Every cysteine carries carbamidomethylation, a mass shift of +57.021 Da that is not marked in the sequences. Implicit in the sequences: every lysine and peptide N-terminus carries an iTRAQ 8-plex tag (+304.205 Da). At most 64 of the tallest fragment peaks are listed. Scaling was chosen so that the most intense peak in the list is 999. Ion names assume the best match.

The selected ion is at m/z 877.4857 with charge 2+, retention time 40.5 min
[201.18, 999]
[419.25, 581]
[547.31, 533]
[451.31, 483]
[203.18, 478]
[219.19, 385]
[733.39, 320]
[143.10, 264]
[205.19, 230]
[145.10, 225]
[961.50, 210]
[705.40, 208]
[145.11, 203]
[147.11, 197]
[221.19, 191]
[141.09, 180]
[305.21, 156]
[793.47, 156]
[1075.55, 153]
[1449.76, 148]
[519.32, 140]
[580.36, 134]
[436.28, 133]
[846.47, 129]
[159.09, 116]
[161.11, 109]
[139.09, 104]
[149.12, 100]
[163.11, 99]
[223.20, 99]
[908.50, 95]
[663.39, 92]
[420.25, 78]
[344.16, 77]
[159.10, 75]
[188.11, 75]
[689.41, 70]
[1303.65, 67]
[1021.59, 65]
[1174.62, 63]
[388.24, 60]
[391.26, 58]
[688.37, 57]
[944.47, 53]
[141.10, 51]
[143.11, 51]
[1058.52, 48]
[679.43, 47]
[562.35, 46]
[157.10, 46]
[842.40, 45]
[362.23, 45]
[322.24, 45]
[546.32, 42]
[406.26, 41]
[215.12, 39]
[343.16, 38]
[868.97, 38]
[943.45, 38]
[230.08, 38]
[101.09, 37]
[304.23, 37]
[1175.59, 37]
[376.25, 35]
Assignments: y(1) (451.31); y(2) (580.36); y(3) (679.43); y(4) (793.47); y(5) (908.50); y(6) (1021.59); b(1) (419.25); b(2) (547.31); b(3) (733.39); b(4) (846.47); b(5) (961.50); b(6) (1075.55); b(7) (1174.62); b(8) (1303.65); y(2)-18 (562.35); b(5)-17 (944.47); b(6)-17 (1058.52); a(1) (391.26); a(2) (519.32); a(3) (705.40); precursor-17^2+ (868.97); int(DN) (230.08); int(IDN) (343.16); W immonium (159.09); intact tag (305.21)
Candidate peptides:
1. NQWIDNVEK | firm, 99%
PTMs: only the fixed ones; Calculated monoisotopic mass: 1752.9620 Da; Mass error: -2.9 ppm; Intensity explained: 43%; Backbone bonds with an ion: 8 of 8; Protein: Vinculin (VCL, P18206); Neutral mass: 1752.957 Da

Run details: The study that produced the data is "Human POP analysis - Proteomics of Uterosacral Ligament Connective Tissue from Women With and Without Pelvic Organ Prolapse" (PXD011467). In terms of species, the sample is from Homo sapiens. Experimental condition: material: uterosacral ligament connective tissue. The digesting enzyme was trypsin. Run on Q Exactive.